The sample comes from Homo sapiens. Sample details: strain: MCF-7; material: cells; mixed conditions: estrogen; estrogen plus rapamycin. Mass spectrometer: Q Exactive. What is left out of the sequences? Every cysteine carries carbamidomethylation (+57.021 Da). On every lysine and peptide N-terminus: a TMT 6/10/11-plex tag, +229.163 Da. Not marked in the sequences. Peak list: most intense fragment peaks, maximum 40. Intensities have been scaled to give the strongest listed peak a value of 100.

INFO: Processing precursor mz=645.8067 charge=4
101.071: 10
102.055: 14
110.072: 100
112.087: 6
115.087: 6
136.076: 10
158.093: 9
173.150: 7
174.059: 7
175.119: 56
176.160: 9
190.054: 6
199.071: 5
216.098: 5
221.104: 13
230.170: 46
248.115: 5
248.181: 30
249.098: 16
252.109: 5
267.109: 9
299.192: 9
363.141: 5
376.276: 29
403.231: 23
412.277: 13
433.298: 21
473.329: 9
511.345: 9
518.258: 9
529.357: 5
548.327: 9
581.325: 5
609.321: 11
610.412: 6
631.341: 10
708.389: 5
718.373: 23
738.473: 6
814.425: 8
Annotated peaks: imm(Q) = 101.071 | imm(E) = 102.055 | imm(H) = 110.072 | imm(R-NH3) = 112.087 | y1-NH3 = 158.093 | y1 = 175.119 | tag ion = 230.170 | int. EH-H2O = 249.098 | int. HN = 252.109 | int. EH = 267.109 | y3 = 403.231 | b2-H3PO4 = 412.277 | b3-H3PO4 = 511.345 | y4 = 518.258 | a3 = 581.325 | b3 = 609.321 | b4-H3PO4 = 610.412 | y5 = 631.341 | b4 = 708.389 | y6 = 718.373 | b5-H3PO4 = 738.473
What it could be: {"S(+79.97)LVVQHNEHEDQHSLDLDR": "99%"}
Formula: C102[13C]4H168N32[15N]O40P
Calculated monoisotopic mass: 2579.1968 Da
Error: +0.3 ppm
Matched intensity: 66%
Backbone bonds with an ion: 7 of 18
Protein: Rho guanine nucleotide exchange factor 28 (ARHGEF28, Q8N1W1)
Location: 325-343
Measured neutral mass: 2579.198 Da